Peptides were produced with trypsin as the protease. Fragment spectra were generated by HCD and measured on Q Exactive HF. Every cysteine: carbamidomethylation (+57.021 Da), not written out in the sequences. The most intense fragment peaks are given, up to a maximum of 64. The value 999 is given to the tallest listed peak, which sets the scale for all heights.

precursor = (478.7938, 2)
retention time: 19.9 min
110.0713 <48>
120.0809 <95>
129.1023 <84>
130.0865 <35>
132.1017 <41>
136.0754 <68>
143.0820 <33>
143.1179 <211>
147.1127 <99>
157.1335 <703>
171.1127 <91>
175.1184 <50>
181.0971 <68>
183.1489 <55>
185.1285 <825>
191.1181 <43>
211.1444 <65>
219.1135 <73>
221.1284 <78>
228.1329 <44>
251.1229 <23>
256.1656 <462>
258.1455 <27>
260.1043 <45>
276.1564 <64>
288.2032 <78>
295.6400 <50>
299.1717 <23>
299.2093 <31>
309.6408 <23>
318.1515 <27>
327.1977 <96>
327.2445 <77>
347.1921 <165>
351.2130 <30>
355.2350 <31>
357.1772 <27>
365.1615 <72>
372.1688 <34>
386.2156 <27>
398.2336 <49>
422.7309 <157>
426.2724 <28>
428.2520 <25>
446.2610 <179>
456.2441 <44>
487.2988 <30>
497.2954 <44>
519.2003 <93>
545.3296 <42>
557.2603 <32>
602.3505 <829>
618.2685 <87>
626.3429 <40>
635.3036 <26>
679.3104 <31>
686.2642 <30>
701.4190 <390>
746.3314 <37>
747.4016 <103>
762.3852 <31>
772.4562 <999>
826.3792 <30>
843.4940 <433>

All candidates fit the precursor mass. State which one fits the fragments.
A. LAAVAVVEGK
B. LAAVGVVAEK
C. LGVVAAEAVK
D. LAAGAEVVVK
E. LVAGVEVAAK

Answer: B
In terms of matched b and y ions, the counts are 10 for A, 13 for B, 4 for C, 7 for D and 2 for E.

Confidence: high
Fragment assignments: 147.1127 = y1; 276.1564 = y2; 347.1921 = y3; 446.2610 = y4; 545.3296 = y5; 602.3505 = y6; 701.4190 = y7; 351.2130 = y7 2+; 772.4562 = y8; 843.4940 = y9; 185.1285 = b2; 256.1656 = b3; 355.2350 = b4; 129.1023 = y1-H2O; 130.0865 = y1-NH3; 258.1455 = y2-H2O; 428.2520 = y4-H2O; 157.1335 = a2; 143.0820 = internal AA; 143.1179 = internal AV-CO; 171.1127 = internal AV; 228.1329 = internal AVG; 299.1717 = internal AAVG